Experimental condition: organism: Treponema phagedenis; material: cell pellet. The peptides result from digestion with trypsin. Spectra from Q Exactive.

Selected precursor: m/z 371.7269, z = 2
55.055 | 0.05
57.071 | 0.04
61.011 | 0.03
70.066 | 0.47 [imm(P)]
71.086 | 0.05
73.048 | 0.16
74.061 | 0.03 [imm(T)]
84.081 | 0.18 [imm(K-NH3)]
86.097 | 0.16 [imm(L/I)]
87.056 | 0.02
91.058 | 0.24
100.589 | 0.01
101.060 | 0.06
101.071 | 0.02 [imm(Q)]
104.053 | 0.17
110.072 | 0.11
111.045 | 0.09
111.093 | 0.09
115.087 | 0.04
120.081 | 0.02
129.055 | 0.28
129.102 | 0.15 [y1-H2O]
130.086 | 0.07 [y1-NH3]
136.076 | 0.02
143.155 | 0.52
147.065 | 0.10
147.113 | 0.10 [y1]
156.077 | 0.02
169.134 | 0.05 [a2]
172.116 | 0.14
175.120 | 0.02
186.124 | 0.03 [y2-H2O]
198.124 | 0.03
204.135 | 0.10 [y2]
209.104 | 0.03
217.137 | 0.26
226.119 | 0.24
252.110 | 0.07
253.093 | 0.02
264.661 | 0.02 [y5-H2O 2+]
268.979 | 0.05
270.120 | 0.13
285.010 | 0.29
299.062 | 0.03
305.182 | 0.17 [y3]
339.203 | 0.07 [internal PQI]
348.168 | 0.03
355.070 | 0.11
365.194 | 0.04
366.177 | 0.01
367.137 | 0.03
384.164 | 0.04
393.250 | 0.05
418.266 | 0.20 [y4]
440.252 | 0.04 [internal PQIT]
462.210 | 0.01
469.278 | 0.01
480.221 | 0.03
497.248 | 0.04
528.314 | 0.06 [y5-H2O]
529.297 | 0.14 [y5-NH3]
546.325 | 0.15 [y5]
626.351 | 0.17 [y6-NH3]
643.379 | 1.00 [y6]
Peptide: VPQITGK, probability 99%
Formula: C33H59N9O10
Bond coverage: 6 of 6
Protein: PASTA domain protein (FUT82_08320, A0A0B7GVH5)
Residues: 193-199
Measured neutral mass: 741.439 Da